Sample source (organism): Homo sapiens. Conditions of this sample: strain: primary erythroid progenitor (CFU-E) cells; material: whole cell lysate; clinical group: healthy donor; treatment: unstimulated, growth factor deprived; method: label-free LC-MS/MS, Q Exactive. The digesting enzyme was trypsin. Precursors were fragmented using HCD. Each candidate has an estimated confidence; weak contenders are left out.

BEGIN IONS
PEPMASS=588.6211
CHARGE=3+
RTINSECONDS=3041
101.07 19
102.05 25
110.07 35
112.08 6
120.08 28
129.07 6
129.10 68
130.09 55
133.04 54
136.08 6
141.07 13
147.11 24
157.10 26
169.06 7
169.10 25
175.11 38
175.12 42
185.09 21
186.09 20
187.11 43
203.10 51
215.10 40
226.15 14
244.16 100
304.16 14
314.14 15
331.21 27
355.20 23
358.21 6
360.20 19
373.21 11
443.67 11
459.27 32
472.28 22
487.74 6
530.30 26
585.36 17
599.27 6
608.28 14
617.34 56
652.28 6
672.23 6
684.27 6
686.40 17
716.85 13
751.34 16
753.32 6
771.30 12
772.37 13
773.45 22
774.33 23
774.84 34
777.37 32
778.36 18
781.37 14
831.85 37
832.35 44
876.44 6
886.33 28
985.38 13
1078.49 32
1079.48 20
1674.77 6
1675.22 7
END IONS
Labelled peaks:
imm Q: 101.07
imm E: 102.05
y1-H2O: 129.10
y1-NH3: 130.09
imm C(cam): 133.04
y1: 147.11
a2: 175.11
b2-H2O: 185.09
y3(2+): 187.11
b2: 203.10
y2-H2O: 226.15
y2: 244.16
y3-H2O: 355.20
y3: 373.21
y4: 472.28
y5: 585.36
y6: 686.40
y13-H2O(2+): 772.37
y13(2+): 781.37
Match: TTEC(cam)KQNESTIVEPK - very strong
Mods: carbamidomethylation on C4 | Precursor error: +0.4 ppm | Explained intensity: 42% | Taxon: Homo sapiens | Precursor neutral mass: 1762.841 Da